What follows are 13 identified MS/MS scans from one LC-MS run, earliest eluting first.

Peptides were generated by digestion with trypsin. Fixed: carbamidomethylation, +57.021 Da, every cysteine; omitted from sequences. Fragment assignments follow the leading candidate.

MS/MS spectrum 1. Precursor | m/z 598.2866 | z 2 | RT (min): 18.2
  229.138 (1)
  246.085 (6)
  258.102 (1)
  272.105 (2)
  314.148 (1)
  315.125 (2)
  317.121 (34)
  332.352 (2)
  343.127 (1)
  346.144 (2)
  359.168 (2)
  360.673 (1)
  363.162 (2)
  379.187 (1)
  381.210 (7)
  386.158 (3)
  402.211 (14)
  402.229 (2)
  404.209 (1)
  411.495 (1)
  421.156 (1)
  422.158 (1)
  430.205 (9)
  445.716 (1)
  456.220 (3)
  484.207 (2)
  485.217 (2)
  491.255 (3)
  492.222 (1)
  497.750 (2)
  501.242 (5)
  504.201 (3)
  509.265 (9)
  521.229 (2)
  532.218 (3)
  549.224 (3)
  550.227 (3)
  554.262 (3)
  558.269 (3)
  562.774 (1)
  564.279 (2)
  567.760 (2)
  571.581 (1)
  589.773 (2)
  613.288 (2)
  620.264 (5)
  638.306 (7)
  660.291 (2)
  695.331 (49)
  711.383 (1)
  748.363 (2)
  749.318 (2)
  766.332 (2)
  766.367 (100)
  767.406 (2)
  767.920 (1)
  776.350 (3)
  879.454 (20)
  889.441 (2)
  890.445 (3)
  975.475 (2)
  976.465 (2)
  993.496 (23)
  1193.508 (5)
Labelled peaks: 766.367: y7; 695.331: y6; 317.121: b3; 993.496: y9; 879.454: y8; 402.211: a4; 509.265: y4; 430.205: b4; 638.306: y5; 381.210: y3; 501.242: b5; 491.255: y4-H2O; 554.262: y10-NH3++; 558.269: b6; 976.465: y9-NH3; 975.475: y9-H2O; 315.125: internal-GEQ; 363.162: internal-QYA; 589.773: precursor-NH3++; 748.363: y7-H2O; 562.774: y10++
Match: AMNIAGEQYAK, firm
Formula: C51H82N14O17S
Calculated mass: 1194.5703 Da

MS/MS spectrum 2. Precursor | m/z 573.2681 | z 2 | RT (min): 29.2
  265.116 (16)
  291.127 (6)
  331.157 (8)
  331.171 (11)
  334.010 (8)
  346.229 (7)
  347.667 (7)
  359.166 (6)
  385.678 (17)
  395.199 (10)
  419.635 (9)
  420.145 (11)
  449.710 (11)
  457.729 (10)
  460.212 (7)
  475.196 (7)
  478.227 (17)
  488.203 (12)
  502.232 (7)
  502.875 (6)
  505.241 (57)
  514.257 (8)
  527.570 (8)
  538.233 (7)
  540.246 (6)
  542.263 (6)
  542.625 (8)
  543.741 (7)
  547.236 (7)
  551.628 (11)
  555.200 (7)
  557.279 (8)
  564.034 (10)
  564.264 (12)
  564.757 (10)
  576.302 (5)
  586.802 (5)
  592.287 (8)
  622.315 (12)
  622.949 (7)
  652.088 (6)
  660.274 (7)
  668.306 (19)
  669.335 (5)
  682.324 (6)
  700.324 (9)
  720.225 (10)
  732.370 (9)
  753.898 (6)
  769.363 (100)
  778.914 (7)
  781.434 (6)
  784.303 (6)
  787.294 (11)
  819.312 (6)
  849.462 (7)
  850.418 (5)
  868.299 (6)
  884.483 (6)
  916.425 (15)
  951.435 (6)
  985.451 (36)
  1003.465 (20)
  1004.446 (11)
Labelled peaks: 769.363: y6; 505.241: y4; 985.451: y8-H2O; 1003.465: y8; 668.306: y5; 478.227: b5; 916.425: y7; 564.264: precursor-H2O++; 449.710: y7-H2O++; 564.757: precursor-NH3++; 460.212: b5-H2O; 502.232: y8++; 359.166: b4-H2O
Match: AASFTYCGLR, good
Formula: C50H76N14O15S
Calculated mass: 1144.5335 Da

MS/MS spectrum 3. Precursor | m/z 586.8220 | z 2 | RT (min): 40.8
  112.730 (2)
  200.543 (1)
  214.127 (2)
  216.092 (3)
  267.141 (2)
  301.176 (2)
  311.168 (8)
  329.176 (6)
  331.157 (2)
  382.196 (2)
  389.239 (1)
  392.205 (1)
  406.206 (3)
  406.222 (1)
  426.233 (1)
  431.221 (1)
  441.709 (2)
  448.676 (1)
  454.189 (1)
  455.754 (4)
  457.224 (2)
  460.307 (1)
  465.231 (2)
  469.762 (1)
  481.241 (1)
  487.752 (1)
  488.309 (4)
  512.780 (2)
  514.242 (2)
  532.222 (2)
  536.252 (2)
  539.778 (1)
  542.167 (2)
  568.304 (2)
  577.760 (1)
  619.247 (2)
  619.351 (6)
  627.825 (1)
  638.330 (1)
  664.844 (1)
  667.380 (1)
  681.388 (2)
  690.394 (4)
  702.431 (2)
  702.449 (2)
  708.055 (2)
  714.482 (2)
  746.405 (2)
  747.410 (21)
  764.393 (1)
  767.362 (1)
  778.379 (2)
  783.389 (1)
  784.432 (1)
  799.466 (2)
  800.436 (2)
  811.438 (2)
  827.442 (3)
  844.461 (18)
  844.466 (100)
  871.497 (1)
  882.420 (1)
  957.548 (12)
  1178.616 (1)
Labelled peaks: 844.466: y8; 747.410: y7; 957.548: y9; 311.168: b3-H2O; 329.176: b3; 619.351: y5; 488.309: y4; 690.394: y6; 216.092: b2; 827.442: y8-NH3; 301.176: y5-H2O++; 767.362: b8-NH3; 426.233: b4
Match: NTLPGAMVLTR, firm
Formula: C50H89N15O15S
Calculated mass: 1171.6383 Da

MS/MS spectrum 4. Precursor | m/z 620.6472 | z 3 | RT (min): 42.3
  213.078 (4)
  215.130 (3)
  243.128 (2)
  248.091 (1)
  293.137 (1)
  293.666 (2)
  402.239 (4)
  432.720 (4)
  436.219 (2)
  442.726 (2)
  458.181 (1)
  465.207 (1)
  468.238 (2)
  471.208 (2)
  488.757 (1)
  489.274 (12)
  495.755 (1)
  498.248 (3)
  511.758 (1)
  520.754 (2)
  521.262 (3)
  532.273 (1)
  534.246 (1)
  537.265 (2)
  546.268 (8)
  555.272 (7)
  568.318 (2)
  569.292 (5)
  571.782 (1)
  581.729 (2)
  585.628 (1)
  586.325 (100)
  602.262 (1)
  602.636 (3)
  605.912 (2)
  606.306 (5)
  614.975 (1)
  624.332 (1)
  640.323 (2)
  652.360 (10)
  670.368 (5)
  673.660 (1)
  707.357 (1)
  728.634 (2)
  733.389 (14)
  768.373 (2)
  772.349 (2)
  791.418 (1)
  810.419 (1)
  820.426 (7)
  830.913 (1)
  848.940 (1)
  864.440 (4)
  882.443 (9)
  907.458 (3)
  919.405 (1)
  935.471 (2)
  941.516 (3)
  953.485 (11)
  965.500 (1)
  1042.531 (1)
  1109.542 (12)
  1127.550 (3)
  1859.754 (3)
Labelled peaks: 586.325: y6; 733.389: y7; 1109.542: b11-H2O; 489.274: y5; 953.485: b9; 652.360: b6-H2O; 882.443: b8; 555.272: b11-H2O++; 820.426: y8; 569.292: y6-NH3; 670.368: b6; 432.720: b8-H2O++; 864.440: b8-H2O; 402.239: y4; 907.458: y9; 1127.550: b11; 243.128: b2; 293.666: y6++; 468.238: b9-H2O++; 520.754: b10++; 935.471: b9-H2O; 568.318: y6-H2O; 511.758: b10-H2O++; 614.975: precursor-NH3+++; 458.181: internal-PDASS
Match: ELIKGEPDASSFPSGGLR, good
Formula: C81H130N22O28
Calculated mass: 1858.9425 Da

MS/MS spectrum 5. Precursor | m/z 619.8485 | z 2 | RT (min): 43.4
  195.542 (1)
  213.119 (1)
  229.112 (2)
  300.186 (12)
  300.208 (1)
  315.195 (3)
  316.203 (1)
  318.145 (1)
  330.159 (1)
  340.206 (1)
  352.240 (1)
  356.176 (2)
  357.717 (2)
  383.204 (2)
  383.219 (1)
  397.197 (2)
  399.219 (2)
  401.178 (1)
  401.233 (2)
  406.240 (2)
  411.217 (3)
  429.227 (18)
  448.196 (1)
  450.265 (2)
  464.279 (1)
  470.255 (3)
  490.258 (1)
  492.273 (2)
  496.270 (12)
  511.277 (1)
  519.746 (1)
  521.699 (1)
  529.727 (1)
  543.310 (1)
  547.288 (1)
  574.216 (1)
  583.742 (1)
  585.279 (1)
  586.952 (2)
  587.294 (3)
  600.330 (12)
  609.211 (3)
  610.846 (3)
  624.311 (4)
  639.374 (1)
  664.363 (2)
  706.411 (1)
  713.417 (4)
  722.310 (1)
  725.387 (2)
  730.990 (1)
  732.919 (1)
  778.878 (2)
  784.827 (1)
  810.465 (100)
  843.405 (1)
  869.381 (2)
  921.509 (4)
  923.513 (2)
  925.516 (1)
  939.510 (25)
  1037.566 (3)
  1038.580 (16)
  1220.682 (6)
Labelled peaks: 810.465: y8; 939.510: y9; 429.227: b4; 1038.580: y10; 300.186: b3; 496.270: internal-PLGLD; 600.330: y6; 921.509: y9-H2O; 713.417: y7; 610.846: precursor-H2O++; 470.255: y9++; 315.195: y3; 411.217: b4-H2O; 399.219: internal-LGLD; 401.233: a4; 639.374: b6; 543.310: y5; 511.277: y10-NH3++
Match: TVVEPLGLDPAK, firm
Formula: C56H95N13O18
Calculated mass: 1237.6918 Da

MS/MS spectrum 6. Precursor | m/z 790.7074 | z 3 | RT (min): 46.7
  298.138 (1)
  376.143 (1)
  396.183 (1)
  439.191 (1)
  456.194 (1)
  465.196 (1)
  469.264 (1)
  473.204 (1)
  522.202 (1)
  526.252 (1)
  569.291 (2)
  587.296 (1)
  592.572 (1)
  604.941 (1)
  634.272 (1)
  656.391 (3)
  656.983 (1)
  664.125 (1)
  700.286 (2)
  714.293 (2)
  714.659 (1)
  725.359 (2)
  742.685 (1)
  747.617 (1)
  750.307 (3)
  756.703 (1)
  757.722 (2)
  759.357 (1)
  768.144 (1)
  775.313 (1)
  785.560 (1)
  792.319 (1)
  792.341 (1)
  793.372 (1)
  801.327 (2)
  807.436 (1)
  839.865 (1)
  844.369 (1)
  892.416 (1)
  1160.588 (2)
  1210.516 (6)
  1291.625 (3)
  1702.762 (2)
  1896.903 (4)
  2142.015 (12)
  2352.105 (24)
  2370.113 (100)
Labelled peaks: 2370.113: precursor; 2142.015: y20; 1210.516: b11; 1896.903: y17; 656.391: y6; 1291.625: y12; 801.327: b15++; 714.293: b13++; 569.291: b6-H2O; 1160.588: y11; 587.296: b6; 634.272: b12++; 792.319: b15-H2O++; 892.416: y16++
Match: EVASSLHMSHMGCSSLPEALVK, good
Formula: C99H164N28O33S3
Calculated mass: 2369.1178 Da

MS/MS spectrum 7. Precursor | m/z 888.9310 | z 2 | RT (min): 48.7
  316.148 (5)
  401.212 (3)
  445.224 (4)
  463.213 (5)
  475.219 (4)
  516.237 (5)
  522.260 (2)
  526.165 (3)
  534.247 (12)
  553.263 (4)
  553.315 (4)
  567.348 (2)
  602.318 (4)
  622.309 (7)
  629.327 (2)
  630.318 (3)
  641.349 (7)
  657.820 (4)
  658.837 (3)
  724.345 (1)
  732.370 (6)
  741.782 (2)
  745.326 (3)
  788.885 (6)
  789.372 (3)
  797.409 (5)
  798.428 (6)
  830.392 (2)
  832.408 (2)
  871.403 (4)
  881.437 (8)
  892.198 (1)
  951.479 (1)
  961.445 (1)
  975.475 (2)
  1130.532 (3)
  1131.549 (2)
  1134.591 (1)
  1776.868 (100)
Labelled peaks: 534.247: b5; 622.309: y11++; 798.428: y7; 788.885: y14++; 516.237: b5-H2O; 316.148: b3; 463.213: b4; 657.820: y12++; 553.315: y4; 1130.532: y10; 522.260: y9++; 830.392: b8-H2O; 629.327: b6-H2O; 961.445: b9-H2O
Match: SIDFALSNMASSHIQR, firm
Formula: C75H121N23O25S
Calculated mass: 1775.8625 Da

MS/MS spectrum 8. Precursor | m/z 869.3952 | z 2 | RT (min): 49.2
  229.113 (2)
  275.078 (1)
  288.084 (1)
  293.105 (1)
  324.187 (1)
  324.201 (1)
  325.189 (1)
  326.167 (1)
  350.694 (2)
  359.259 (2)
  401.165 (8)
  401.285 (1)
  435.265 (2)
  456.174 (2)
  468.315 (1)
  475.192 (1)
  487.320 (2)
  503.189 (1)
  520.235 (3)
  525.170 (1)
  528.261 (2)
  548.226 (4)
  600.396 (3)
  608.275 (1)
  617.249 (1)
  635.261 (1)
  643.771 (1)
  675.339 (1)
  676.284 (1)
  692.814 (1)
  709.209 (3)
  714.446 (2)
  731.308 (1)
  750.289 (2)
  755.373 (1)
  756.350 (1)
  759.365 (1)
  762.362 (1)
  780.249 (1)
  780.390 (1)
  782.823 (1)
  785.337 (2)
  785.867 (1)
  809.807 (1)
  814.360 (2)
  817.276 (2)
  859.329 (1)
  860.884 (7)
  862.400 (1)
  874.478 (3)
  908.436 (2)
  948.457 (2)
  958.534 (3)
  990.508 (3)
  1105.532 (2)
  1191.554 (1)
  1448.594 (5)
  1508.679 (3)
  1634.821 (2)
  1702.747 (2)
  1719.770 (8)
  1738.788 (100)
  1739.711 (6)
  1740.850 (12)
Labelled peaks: 401.165: b4; 860.884: precursor-NH3++; 548.226: b5; 600.396: y5; 874.478: y7; 520.235: a5; 487.320: y4; 359.259: y3; 714.446: y6; 635.261: b6; 731.308: b7-H2O; 617.249: b6-H2O
Match: IGDDFSNDCNIQIVK, good
Formula: C73H116N20O27S
Calculated mass: 1736.8039 Da

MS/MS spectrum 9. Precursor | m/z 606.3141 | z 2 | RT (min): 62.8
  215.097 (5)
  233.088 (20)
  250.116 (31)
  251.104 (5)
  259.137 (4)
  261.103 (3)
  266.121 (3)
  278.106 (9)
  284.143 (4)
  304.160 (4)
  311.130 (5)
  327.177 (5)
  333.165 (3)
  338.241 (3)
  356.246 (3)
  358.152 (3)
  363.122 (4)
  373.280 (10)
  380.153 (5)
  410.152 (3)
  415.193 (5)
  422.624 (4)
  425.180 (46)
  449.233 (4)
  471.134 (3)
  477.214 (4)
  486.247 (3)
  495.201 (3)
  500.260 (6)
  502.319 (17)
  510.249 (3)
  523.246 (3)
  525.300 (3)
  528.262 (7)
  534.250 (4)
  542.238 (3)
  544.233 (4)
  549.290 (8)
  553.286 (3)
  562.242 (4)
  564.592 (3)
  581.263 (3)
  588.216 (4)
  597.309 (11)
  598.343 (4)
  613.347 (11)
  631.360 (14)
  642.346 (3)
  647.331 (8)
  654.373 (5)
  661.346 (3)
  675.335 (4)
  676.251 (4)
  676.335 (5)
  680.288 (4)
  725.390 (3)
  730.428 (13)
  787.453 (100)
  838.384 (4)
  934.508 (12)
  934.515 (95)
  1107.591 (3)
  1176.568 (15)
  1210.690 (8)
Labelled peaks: 787.453: y7; 934.515: y8; 425.180: b3; 250.116: a2; 502.319: y4; 631.360: y5; 730.428: y6; 613.347: y5-H2O; 597.309: precursor-H2O++; 373.280: y3; 278.106: b2; 549.290: y9++; 356.246: y3-NH3; 581.263: b5
Match: NYFGVEELLK, firm
Formula: C57H86N12O17
Calculated mass: 1210.6234 Da

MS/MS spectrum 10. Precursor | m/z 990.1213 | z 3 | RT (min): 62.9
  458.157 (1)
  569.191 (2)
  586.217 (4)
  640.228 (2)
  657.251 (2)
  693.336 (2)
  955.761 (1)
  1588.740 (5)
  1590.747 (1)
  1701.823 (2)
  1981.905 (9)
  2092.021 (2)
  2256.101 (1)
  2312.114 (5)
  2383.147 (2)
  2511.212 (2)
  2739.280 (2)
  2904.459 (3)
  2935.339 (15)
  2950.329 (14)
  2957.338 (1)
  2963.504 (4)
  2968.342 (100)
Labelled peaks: 2968.342: precursor; 1588.740: y14; 2312.114: y20; 586.217: b5; 657.251: b6; 2383.147: y21; 2092.021: y18; 1701.823: y15; 2739.280: y24; 2511.212: y22; 569.191: b5-NH3; 693.336: y6; 640.228: b6-NH3; 458.157: b4
Match: NDNNQAGYYNLIYDNGGYIISDDKTK, good
Formula: C129H190N34O47
Calculated mass: 2967.3523 Da

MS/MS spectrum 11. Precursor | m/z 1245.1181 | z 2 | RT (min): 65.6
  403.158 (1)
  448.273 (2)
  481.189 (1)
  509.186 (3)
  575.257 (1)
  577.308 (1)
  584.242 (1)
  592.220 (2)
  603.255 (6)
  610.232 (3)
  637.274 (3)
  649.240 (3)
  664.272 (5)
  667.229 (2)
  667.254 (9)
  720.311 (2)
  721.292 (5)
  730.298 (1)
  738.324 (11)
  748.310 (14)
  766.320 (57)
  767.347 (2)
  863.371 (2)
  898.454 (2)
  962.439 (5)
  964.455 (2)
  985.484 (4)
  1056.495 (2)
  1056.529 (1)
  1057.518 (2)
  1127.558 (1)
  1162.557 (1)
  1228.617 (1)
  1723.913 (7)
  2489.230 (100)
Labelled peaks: 2489.230: precursor; 766.320: b7; 748.310: b7-H2O; 738.324: a7; 667.254: b6; 1723.913: y17; 962.439: b9; 985.484: y9; 610.232: b5; 649.240: b6-H2O; 509.186: b4; 898.454: y8; 592.220: b5-H2O; 863.371: b8; 448.273: y4; 1056.529: y10; 1127.558: y11; 1228.617: y12; 1162.557: b11; 481.189: a4
Match: YTDETGVPVTVVTAASGTYESTLK, firm
Formula: C109H173N25O41
Calculated mass: 2488.2221 Da

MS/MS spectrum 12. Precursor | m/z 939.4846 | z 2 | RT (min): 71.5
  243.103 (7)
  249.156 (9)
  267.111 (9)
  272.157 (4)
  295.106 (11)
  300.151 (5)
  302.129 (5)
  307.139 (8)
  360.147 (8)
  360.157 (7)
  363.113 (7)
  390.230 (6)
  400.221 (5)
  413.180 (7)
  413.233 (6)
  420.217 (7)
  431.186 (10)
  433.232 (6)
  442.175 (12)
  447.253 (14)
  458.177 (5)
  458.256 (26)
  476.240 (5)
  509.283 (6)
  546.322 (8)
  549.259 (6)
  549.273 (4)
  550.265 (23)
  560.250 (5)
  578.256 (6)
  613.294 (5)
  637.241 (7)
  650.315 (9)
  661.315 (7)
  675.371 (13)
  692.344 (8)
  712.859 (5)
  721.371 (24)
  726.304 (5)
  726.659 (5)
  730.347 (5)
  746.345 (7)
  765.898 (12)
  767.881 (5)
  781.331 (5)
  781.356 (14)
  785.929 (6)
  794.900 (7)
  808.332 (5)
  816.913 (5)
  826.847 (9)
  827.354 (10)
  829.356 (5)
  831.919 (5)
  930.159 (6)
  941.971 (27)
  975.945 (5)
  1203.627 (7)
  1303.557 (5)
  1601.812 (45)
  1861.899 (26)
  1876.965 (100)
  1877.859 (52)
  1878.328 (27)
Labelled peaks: 1601.812: y15; 458.256: y4; 447.253: b4; 675.371: b6; 249.156: a2; 546.322: b5; 1203.627: y11; 390.230: b3
Match: YIIGVEPMPYSGIPDVK, good
Formula: C88H136N18O25S
Calculated mass: 1876.9645 Da

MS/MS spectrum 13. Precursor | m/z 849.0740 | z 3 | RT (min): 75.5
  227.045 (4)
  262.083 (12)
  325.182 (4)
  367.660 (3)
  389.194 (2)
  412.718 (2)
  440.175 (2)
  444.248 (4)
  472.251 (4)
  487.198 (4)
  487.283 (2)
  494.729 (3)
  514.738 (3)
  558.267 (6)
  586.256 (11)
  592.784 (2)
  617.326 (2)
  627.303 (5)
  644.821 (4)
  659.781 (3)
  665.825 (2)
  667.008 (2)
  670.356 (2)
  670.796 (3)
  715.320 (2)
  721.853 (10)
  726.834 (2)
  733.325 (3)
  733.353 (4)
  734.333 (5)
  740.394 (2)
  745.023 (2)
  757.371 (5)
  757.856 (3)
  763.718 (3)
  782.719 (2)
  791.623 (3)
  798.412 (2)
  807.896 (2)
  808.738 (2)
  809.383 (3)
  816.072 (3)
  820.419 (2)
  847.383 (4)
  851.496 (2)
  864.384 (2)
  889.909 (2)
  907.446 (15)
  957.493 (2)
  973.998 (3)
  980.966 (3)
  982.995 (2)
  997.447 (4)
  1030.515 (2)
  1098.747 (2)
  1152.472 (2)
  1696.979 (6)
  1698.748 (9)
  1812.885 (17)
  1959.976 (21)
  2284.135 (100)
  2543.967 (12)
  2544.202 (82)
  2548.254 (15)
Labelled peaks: 2284.135: y20; 1959.976: y17; 1812.885: y16; 262.083: b2; 586.256: b5; 721.853: y12++; 558.267: a5; 627.303: y5; 757.371: y13++; 487.198: b4; 472.251: internal-PQVF; 644.821: y10++; 733.325: b6; 740.394: y6; 715.320: b6-H2O; 807.896: y14++; 670.356: internal-PQVFPT
Match: TCPQVFPTTAPGNFTWLDDLHK, good
Formula: C116H169N29O34S
Calculated mass: 2544.2107 Da